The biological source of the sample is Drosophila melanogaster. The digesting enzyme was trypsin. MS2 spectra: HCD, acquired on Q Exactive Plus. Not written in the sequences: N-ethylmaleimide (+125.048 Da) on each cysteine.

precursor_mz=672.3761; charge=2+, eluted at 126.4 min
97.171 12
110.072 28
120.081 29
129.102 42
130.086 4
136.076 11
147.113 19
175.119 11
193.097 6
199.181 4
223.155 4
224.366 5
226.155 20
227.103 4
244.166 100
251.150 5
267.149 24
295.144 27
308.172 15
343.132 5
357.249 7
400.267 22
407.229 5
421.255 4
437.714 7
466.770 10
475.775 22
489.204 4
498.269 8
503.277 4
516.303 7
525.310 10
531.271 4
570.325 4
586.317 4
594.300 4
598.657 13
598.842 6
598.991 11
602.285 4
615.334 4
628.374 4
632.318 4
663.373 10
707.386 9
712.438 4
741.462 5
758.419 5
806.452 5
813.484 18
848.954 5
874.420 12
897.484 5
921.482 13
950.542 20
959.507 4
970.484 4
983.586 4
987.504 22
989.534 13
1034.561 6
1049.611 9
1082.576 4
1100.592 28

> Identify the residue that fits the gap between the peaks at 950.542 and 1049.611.
For a gap of 99.069, the match is valine (V), with residue mass 99.068.

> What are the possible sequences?
FFVHTNQLLPK
Assignment confidence: 99%
Lower-ranked matches: none found

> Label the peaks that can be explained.
244.17 is y2; 129.10 is y1-H2O; 120.08 is imm F; 1100.59 is b9; 110.07 is imm H; 295.14 is b2; 267.15 is a2; 987.50 is b8; 475.78 is y8++; 226.16 is y2-H2O; 950.54 is y8; 147.11 is y1; 813.48 is y7; 874.42 is b7; 663.37 is prec-H2O++; 525.31 is y9++; 466.77 is y8-H2O++; 1049.61 is y9; 516.30 is y9-H2O++; 357.25 is y3; 437.71 is b7++; 598.84 is y10++; 531.27 is b4; 970.48 is b8-NH3; 1082.58 is b9-H2O; 130.09 is y1-NH3; 959.51 is a8; 632.32 is b5; 503.28 is a4; 712.44 is y6

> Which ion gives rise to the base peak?
The peak at m/z 244.166 is assigned to y2, which represents the last 2 residues (PK), charge 1+.

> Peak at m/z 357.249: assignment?
Peak m/z 357.249 -> y3: the last 3 residues (LPK), charge 1+.

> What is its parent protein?
Tripeptidyl-peptidase 2 (TppII, Q9V6K1), residues 802 to 812.